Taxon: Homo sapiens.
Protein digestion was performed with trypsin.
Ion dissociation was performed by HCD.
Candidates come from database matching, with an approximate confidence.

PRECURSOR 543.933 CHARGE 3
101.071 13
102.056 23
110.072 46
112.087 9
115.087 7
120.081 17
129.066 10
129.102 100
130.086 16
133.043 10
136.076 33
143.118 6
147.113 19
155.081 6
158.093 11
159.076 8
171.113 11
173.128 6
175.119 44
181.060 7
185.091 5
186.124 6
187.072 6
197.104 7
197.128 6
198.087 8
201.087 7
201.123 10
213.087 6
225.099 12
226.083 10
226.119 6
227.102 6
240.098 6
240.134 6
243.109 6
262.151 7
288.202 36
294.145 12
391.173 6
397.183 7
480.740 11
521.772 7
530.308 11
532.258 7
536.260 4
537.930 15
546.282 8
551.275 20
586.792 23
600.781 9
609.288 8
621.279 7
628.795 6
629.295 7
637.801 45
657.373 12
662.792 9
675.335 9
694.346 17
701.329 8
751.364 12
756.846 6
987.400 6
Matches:
  QNLGQEREEEEIR | 99%
Calculated monoisotopic mass: 1628.7754 Da
Explained intensity: 38%
Backbone bonds with an ion: 9 of 12
Source protein: Centrosome-associated protein CEP250 (CEP250, Q9BV73)
Residues: 2078-2090
Species: Homo sapiens
Stretches of unproven order: Q5-E6, R7-E8
Peak assignments: 175.12 y1+, 288.20 y2+, 546.28 y4+, 675.34 y5+, 480.74 y7++, 609.29 y9++, 637.80 y10++, 694.35 y11++, 751.36 y12++, 243.11 b2+, 158.09 y1-NH3+, 536.26 y8-H2O++, 600.78 y9-NH3++, 628.80 y10-H2O++, 629.30 y10-NH3++, 225.10 b2-H2O+, 226.08 b2-NH3+, 662.79 b11-H2O++, 101.07 a1+, 537.93 p-H2O+++, 102.06 E immonium, 112.09 R-NH3 immonium